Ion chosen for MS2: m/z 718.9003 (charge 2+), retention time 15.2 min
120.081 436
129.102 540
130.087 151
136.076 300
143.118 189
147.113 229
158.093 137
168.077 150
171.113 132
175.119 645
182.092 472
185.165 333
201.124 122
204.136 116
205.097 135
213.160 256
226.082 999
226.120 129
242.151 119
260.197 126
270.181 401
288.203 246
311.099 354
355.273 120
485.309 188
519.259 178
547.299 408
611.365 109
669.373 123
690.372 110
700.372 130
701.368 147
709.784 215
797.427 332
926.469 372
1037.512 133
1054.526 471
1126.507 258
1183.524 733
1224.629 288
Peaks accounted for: 175.119 y1 +R, 288.203 y2 +I, 611.365 y5 +SHV, 797.427 y7 +GE, 926.469 y8 +E, 1054.526 y9 +Q, 1224.629 y11 +GI, 213.160 b2 +VL, 270.181 b3 +G, 158.093 y1-NH3, 519.259 y9-NH3^2, 185.165 a2
Candidate sequences:
1. VLGIQEGESHVIR, almost certain
Formula: C62H105N19O20
Monoisotopic mass: 1435.7783 Da
Precursor mass error: +5.4 ppm
Bond coverage: 8 of 12
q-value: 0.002
Order not fixed by the main ion series: V1-L2, G7-E8, S9-V11

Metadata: The peptides result from digestion with trypsin. MS instrument: Q Exactive HF | fragmentation: HCD.